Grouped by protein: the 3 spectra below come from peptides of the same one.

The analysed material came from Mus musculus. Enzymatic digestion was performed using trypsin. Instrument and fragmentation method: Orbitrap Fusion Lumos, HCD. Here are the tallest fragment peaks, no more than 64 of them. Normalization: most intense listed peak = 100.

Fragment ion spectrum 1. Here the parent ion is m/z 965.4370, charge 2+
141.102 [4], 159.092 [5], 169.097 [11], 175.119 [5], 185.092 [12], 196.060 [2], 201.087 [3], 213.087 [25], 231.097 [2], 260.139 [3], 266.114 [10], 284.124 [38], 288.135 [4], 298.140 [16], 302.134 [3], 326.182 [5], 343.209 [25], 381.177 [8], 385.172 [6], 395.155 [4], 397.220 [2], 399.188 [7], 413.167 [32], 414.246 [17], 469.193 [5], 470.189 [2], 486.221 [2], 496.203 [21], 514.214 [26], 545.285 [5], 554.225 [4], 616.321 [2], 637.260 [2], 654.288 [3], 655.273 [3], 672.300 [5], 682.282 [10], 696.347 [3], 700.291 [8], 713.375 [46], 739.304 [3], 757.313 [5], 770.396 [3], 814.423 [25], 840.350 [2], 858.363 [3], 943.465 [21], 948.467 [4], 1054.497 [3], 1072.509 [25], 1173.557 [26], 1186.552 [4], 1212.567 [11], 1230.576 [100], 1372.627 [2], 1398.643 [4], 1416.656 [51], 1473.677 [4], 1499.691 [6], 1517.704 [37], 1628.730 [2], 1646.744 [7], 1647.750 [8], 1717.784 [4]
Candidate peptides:
1) DPAETWGTEETPAMAPAR 0.99
Ion assignments:
141.102 internal PA-CO
159.092 imm W
169.097 internal PA
175.119 y_1
185.092 a_2
201.087 internal AE
213.087 b_2
231.097 internal ET
260.139 internal TW-CO
266.114 b_3-H2O
284.124 b_3
288.135 internal TW
298.140 internal PAE
302.134 internal AET
326.182 y_3-NH3
343.209 y_3
385.172 a_4
395.155 b_4-H2O
397.220 y_4-NH3
399.188 internal PAET
413.167 b_4
414.246 y_4
486.221 a_5
496.203 b_5-H2O
514.214 b_5
545.285 y_5
616.321 y_6
672.300 a_6
682.282 b_6-H2O
696.347 y_7-NH3
700.291 b_6
713.375 y_7
739.304 b_7-H2O
757.313 b_7
814.423 y_8
840.350 b_8-H2O
858.363 b_8
943.465 y_9
1054.497 y_10-H2O
1072.509 y_10
1173.557 y_11
1212.567 y_12-H2O
1230.576 y_12
1398.643 y_13-H2O
1416.656 y_13
1499.691 y_14-H2O
1517.704 y_14
1628.730 y_15-H2O
1646.744 y_15
1647.750 y_15 M+1
1717.784 y_16

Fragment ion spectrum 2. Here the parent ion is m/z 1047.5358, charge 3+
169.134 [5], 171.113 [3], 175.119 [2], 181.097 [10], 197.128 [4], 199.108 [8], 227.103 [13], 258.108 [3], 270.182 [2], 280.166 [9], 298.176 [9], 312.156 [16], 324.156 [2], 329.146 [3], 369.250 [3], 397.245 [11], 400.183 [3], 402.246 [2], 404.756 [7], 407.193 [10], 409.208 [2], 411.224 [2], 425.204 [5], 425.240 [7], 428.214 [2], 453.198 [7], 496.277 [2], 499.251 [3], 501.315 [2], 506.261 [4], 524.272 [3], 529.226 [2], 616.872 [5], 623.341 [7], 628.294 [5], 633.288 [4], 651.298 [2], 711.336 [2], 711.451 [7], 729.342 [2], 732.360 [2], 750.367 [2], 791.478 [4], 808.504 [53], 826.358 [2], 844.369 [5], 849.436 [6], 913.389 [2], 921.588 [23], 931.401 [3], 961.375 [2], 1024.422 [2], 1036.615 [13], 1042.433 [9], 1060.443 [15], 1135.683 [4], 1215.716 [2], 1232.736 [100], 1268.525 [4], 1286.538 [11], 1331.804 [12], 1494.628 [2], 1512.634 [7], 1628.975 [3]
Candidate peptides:
1) VAGEAAETDSEPEPEPTVVPVDLPPLVVQR 0.99
Ion assignments:
169.134 internal VP-CO
171.113 b_2
175.119 y_1
181.097 internal PT-H2O
197.128 internal VP
199.108 internal PT
227.103 internal EP
258.108 internal AGE
280.166 internal PTV-H2O
298.176 internal PTV
312.156 internal PVD
324.156 internal PEP
329.146 internal AGEA
397.245 internal PTVV
402.246 y_3
404.756 y_7 2+
411.224 internal VPVD
425.204 internal PEPT
425.240 internal PVDL
428.214 b_5
453.198 internal EPEP
499.251 b_6
501.315 y_4
524.272 internal PEPTV
616.872 y_11 2+
623.341 internal PEPTVV
628.294 b_7
651.298 internal PEPEPT
711.336 b_8-H2O
711.451 y_6
729.342 b_8
791.478 y_7-NH3
808.504 y_7
826.358 b_9-H2O
844.369 b_9
913.389 b_10-H2O
921.588 y_8
931.401 b_10
1036.615 y_9
1042.433 b_11-H2O
1060.443 b_11
1135.683 y_10
1215.716 y_11-NH3
1232.736 y_11
1268.525 b_13-H2O
1286.538 b_13
1331.804 y_12
1494.628 b_15-H2O
1512.634 b_15
1628.975 y_15

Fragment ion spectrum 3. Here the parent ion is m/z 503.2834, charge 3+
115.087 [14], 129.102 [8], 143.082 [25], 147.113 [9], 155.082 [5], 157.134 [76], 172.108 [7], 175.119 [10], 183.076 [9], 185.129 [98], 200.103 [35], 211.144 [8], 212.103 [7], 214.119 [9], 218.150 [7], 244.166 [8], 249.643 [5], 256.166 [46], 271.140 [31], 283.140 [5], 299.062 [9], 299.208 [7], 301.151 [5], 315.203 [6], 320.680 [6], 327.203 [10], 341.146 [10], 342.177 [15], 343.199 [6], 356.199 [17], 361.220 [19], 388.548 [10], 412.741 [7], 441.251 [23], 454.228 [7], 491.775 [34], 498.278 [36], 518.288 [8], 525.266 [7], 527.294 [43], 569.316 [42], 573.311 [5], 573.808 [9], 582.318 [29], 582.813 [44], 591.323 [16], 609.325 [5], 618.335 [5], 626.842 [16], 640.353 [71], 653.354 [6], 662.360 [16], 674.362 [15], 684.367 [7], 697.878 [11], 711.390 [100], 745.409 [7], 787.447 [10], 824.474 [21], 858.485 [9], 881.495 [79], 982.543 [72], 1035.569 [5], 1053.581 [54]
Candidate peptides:
1) LAAAQATGLAAAHSVR 0.99
Ion assignments:
115.087 internal AA-CO
143.082 internal AA
157.134 a_2
172.108 y_3-H2O 2+
175.119 y_1
185.129 b_2
200.103 internal AQ
214.119 internal AAA
249.643 y_4 2+
256.166 b_3
271.140 internal AAQ
283.140 internal QAT-H2O
299.208 a_4
301.151 internal QAT
320.680 y_6 2+
327.203 b_4
342.177 internal AAAQ
343.199 internal ATGL
356.199 y_7 2+
361.220 y_3
412.741 y_8 2+
441.251 y_9 2+
491.775 y_10 2+
498.278 y_4
518.288 y_11-H2O 2+
527.294 y_11 2+
569.316 y_5
582.318 y_12-H2O 2+
582.813 y_12-NH3 2+
591.323 y_12 2+
626.842 y_13 2+
640.353 y_6
653.354 y_14-H2O 2+
662.360 y_14 2+
684.367 b_8
697.878 y_15 2+
711.390 y_7
824.474 y_8
881.495 y_9
982.543 y_10
1035.569 y_11-H2O
1053.581 y_11

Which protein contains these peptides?
Biogenesis of lysosome-related organelles complex 1 subunit 3 (Bloc1s3, Q5U5M8).

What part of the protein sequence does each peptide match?
VAGEAAETDSEPEPEPTVVPVDLPPLVVQR (52-81), DPAETWGTEETPAMAPAR (82-99), LAAAQATGLAAAHSVR (139-154).

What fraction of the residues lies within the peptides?
Covered: 64 of 195 residues = 33%.